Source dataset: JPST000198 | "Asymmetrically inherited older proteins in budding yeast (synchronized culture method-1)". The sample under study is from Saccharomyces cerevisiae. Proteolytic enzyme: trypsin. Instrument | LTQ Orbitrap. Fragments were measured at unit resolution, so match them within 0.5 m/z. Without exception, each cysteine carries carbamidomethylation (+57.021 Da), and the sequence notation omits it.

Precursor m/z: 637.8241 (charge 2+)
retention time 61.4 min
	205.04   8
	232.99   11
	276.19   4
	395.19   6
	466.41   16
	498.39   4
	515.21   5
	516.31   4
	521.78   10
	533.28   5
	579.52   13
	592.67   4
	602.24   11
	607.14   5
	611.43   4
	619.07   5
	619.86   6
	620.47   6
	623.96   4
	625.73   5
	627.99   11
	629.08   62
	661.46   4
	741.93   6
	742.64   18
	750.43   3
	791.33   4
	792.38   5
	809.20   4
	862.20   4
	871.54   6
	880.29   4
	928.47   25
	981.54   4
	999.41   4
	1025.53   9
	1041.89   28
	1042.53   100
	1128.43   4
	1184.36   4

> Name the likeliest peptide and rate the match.
TMNGEYIALEK[Label:13C(6)]
Probability correct: 99%

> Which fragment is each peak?
m/z 395.19: y3
m/z 466.41: y4
m/z 579.52: y5
m/z 742.64: y6
m/z 871.54: y7
m/z 928.47: y8
m/z 1042.53: y9
m/z 521.78: y9^2
m/z 232.99: b2
m/z 533.28: b5
m/z 809.20: b7
m/z 880.29: b8
m/z 1025.53: y9-NH3
m/z 515.21: b5-H2O
m/z 791.33: b7-H2O
m/z 792.38: b7-NH3
m/z 205.04: a2
m/z 629.08: precursor-H2O^2

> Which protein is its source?
Long-chain-fatty-acid--CoA ligase 1 (FAA1, P30624), residues 560 to 570.

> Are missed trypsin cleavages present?
No site was missed.